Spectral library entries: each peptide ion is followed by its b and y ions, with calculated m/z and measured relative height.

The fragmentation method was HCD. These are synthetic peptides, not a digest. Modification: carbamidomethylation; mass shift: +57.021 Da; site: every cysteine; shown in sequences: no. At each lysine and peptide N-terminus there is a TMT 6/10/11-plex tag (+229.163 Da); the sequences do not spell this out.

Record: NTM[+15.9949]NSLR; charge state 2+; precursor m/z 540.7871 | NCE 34
906.455|18 "b6", 793.371|23 "b5", 737.361|6 "y6",
706.339|10 "b4", 636.313|2 "y5", 592.296|12 "b3",
489.278|9 "y4", 445.261|11 "b2", 375.235|5 "y3",
344.213|25 "b1", 288.203|10 "y2", 175.119|100 "y1"

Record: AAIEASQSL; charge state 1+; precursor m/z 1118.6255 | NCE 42
772.440|3 "b6", 685.408|8 "b5", 614.371|39 "b4",
485.328|33 "b3", 372.244|100 "b2", 301.207|71 "b1",
132.102|1 "y1"

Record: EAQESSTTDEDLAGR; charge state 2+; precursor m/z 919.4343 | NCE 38
1663.750|1 "b14", 1479.656|7 "y14", 1422.607|11 "b11",
1408.619|3 "y13", 1307.580|2 "b10", 1280.560|4 "y12",
1178.537|11 "b9", 1151.517|10 "y11", 1064.485|5 "y10",
1063.510|2 "b8", 977.453|3 "y9", 962.463|5 "b7",
876.406|3 "y8", 861.415|8 "b6", 775.358|6 "y7",
774.383|12 "b5", 687.351|23 "b4", 660.331|44 "y6",
558.308|24 "b3", 531.289|16 "y5", 430.250|26 "b2",
416.262|100 "y4", 359.213|52 "b1", 303.178|10 "y3",
232.140|9 "y2", 175.119|22 "y1"

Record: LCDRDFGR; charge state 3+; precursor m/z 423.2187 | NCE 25
618.312|54 "b3", 547.269|50 "b7++", 518.758|12 "b6++",
503.285|17 "b2", 494.236|42 "y4", 463.201|8 "y7++",
445.224|88 "b5++", 387.710|17 "b4++", 383.186|4 "y6++",
379.209|75 "y3", 343.254|21 "b1", 325.672|100 "y5++",
232.140|17 "y2", 175.119|21 "y1"

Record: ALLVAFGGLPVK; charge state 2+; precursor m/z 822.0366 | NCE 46
958.592|3 "b8", 946.592|1 "y7", 901.571|3 "b7",
844.549|2 "b6", 799.524|2 "y6", 742.502|1 "y5",
697.481|13 "b5", 685.481|2 "y4", 626.444|22 "b4",
572.397|33 "y3", 527.375|50 "b3", 475.344|5 "y2",
414.291|78 "b2", 376.276|40 "y1", 301.207|100 "b1"